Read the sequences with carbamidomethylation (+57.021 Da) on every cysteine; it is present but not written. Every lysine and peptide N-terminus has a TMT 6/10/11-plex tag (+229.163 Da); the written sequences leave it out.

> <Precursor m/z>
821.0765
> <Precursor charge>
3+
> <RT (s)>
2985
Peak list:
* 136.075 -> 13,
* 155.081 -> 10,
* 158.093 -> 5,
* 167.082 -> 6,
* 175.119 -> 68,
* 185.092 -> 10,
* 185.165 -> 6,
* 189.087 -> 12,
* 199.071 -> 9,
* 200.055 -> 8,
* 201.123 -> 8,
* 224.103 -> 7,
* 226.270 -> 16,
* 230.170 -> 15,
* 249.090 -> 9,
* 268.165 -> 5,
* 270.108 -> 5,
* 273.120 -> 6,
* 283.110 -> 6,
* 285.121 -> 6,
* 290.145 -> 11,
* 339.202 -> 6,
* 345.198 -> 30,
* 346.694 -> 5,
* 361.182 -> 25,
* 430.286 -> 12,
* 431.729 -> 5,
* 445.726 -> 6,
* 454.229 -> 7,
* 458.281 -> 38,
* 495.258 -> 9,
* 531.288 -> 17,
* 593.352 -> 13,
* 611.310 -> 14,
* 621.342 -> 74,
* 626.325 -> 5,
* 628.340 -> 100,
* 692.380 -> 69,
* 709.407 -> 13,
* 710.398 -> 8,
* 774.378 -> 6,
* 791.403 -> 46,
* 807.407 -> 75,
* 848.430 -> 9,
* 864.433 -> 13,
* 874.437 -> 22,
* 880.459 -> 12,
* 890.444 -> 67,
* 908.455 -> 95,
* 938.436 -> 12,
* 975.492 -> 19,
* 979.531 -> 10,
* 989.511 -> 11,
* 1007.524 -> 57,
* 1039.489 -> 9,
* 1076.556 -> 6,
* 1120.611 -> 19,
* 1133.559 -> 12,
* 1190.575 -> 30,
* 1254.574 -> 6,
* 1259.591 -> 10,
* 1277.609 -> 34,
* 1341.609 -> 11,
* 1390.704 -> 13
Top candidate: DLYAN(deam)TVLSGGTTM(ox)YPGIADR
Est. probability: 0.99
Mass error: +1.3 ppm; Observed mass: 2460.208 Da; Residues whose order the peaks leave open: G10-T12, G17-I18
Identified fragments: Imm-Y at 136.075; int. PG at 155.081; y1-NH3 at 158.093; y1 at 175.119; int. TV at 201.123; cleaved tag at 230.170; int. TM(ox) at 249.090; int. PGI at 268.165; y2-NH3 at 273.120; y2 at 290.145; int. PGIA at 339.202; b1 at 345.198; y3 at 361.182; a2 at 430.286; int. PGIAD at 454.229; b2 at 458.281; y5 at 531.288; a3 at 593.352; y6-NH3 at 611.310; b3 at 621.342; y6 at 628.340; b4 at 692.380; y7-NH3 at 774.378; y7 at 791.403; b5 at 807.407; y8-CH4SO at 874.437; a6 at 880.459; b6-H2O at 890.444; b6 at 908.455; y8 at 938.436; y9-CH4SO at 975.492; a7 at 979.531; b7-H2O at 989.511; b7 at 1007.524; y9 at 1039.489; b8 at 1120.611; y11-CH4SO at 1133.559; y12-CH4SO at 1190.575; y12 at 1254.574; y13-CH4SO at 1277.609; y13 at 1341.609

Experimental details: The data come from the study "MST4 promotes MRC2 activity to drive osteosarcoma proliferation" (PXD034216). The sample derives from Homo sapiens. Sample conditions: strain: SaOS-2; material: osteosarcoma cells; tmt mix: MST4 overexpression and empty vector control, three replicates each. Proteolytic enzyme: trypsin. Fragmentation was carried out by HCD, with Orbitrap Fusion as the instrument.